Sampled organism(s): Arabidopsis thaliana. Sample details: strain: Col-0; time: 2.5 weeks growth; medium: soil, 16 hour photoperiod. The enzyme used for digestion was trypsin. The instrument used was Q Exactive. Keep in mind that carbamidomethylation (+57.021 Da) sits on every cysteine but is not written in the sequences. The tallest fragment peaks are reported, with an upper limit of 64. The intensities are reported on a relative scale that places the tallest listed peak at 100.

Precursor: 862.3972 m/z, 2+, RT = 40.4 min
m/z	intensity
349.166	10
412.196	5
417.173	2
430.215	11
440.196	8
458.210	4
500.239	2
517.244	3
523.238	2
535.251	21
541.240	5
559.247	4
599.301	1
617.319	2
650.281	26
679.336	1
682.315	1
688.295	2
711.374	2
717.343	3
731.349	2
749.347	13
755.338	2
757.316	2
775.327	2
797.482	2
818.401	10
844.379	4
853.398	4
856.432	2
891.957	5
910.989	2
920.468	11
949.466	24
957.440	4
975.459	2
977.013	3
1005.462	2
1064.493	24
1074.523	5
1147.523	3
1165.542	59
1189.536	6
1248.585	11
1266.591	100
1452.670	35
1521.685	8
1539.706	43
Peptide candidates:
1. SPSWTTDSLVDWDSK (secure)
PTMs: none
Calculated monoisotopic mass: 1722.7737 Da
Error: +3.6 ppm
Intensity explained: 85%
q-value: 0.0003
Taxon: Arabidopsis thaliana
Observed mass: 1722.780 Da
Order taken from the database: S1-P2, S8-L9, D13-K15
Explained peaks: y3 at 349.166, b4-H2O at 440.196, b4 at 458.210, y4-H2O at 517.244, y4 at 535.251, b5-H2O at 541.240, b5 at 559.247, y5 at 650.281, PSWTTD internal at 688.295, y6-H2O at 731.349, y6 at 749.347, b7-H2O at 757.316, b7 at 775.327, precursor-H2O^2 at 853.398, y8 at 949.466, b9-H2O at 957.440, b9 at 975.459, y9 at 1064.493, b10 at 1074.523, y10-H2O at 1147.523, y10 at 1165.542, b11 at 1189.536, y11-H2O at 1248.585, y11 at 1266.591, y12 at 1452.670, y13-H2O at 1521.685, y13 at 1539.706